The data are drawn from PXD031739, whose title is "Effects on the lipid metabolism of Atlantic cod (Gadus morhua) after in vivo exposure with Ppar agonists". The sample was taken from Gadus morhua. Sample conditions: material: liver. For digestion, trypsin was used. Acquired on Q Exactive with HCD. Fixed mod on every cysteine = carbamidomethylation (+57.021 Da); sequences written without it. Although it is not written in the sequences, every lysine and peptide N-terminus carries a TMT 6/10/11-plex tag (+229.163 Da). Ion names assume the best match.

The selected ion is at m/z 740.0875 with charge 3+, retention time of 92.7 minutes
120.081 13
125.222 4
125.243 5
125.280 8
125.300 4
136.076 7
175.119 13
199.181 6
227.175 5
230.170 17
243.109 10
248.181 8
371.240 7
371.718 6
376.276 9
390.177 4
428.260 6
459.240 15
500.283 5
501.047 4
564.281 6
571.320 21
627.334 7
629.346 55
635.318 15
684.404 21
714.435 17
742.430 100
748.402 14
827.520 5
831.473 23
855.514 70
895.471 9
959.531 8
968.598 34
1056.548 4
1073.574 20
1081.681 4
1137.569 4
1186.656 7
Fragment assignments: 120.081 immonium F | 175.119 y1 | 199.181 int(II-CO) | 227.175 int(II) | 230.170 tag ion | 243.109 int(NQ) | 371.240 y3-CH4SO | 390.177 int(NQF) | 459.240 b2 | 500.283 y4-CH4SO | 564.281 y4 | 571.320 y5-CH4SO | 629.346 b4 | 635.318 y5 | 684.404 y6-CH4SO | 714.435 a5 | 742.430 b5 | 748.402 y6 | 827.520 a6 | 831.473 y7-CH4SO | 855.514 b6 | 895.471 y7 | 959.531 y8-CH4SO | 968.598 b7 | 1073.574 y9-CH4SO | 1081.681 b8 | 1137.569 y9 | 1186.656 y10-CH4SO
Best match: NDIGIILINQFIAEM(ox)IR
Match confidence: secure, 99%
Molecular formula: C97[13C]4H169N24[15N]O28S
Calculated monoisotopic mass: 2217.2394 Da
Mass error: +0.6 ppm
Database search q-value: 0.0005
Order taken from the database: N1-D2, I3-G4, N9-Q10, E14-I16